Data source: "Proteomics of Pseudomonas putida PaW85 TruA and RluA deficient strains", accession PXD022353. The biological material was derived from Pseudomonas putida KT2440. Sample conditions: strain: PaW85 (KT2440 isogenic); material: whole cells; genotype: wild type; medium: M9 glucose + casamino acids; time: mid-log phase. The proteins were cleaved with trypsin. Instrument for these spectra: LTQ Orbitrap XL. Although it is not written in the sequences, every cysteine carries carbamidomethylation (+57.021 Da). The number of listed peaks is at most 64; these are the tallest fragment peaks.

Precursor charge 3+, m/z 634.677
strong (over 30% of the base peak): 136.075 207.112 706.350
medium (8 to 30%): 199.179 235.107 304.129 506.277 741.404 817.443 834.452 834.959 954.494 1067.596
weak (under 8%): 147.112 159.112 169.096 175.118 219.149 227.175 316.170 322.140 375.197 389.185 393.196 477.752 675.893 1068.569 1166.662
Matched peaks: 136.075: imm Y, 147.112: y_1, 207.112: a_2, 235.107: b_2, 304.129: b_3-H2O, 316.170: int MAL, 322.140: b_3, 389.185: int SVMA, 477.752: y_9++, 675.893: y_13++, 741.404: y_14++, 817.443: y_8, 834.452: y_16++, 834.959: y_16++ M+1, 954.494: y_9, 1067.596: y_10, 1166.662: y_11
Match: AYSVMALVLHELATNAAK
Posterior probability: 0.99
Mods: none | Theoretical neutral mass: 1901.0081 Da | Matched intensity: 79% | Backbone bonds with an ion: 9 of 17 | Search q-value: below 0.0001 | Order taken from the database: A1-Y2, A6-L7, E11-A17